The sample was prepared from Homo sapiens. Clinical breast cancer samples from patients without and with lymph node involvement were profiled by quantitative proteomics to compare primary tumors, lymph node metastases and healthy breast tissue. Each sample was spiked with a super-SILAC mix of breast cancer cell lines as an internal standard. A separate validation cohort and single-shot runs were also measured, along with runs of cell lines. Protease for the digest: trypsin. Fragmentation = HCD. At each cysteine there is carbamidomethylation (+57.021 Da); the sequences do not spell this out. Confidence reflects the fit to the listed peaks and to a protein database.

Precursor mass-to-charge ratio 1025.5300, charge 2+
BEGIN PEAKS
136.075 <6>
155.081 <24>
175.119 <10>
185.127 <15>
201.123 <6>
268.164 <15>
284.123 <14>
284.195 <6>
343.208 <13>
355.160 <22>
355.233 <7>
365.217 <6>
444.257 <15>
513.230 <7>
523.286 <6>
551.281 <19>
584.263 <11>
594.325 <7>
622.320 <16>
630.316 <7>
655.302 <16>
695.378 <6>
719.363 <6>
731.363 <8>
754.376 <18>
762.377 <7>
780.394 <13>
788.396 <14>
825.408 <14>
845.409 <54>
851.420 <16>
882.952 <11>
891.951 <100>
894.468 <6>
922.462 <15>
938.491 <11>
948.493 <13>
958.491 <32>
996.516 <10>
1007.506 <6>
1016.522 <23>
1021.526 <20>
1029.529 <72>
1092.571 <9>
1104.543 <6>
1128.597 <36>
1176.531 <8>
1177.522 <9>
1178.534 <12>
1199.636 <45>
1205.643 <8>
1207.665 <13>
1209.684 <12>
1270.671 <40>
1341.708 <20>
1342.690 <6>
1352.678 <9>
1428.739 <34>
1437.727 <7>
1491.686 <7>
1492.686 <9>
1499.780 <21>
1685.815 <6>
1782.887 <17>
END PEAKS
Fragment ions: 175.119 = y1 +R, 343.208 = y3 +PA, 444.257 = y4 +T, 630.316 = y6 +GE, 731.363 = y7 +T, 788.396 = y8 +G, 845.409 = y9 +G, 958.491 = y10 +L, 1029.529 = y11 +A, 1128.597 = y12 +V, 1199.636 = y13 +A, 1270.671 = y14 +A, 1341.708 = y15 +A, 1428.739 = y16 +S, 1499.780 = y17 +A, 1782.887 = y20 +PGE, 891.951 = y20 2+, 948.493 = y21 2+ +L, 155.081 = b2 +PG, 268.164 = b3 +L, 365.217 = b4 +P, 551.281 = b6 +GE, 622.320 = b7 +A, 780.394 = b9 +SA, 851.420 = b10 +A, 922.462 = b11 +A, 1021.526 = b12 +V, 1092.571 = b13 +A, 1205.643 = b14 +L, 882.952 = y20-H2O 2+, 762.377 = b9-H2O, 523.286 = a6, 594.325 = a7, 894.468 = a11, 1016.522 = precursor-H2O 2+, 185.127 = internal AL, 284.123 = internal PGE, 284.195 = internal VAL, 355.160 = internal PGEA, 355.233 = internal AVAL, 513.230 = internal PGEASA
Ranked matches:
1. PGLPGEASAAAVALGGTGETPAR | almost certain
Monoisotopic mass: 2049.0491 Da | Precursor error: -1.8 ppm | Matched intensity: 80% | Bonds covered: 18 of 22 | Source protein: RAB11-binding protein RELCH (RELCH, Q9P260) | Position in protein: 69-91 | Residues the ladder does not order: P1-G2, G5-E6, G18-E19, P21-A22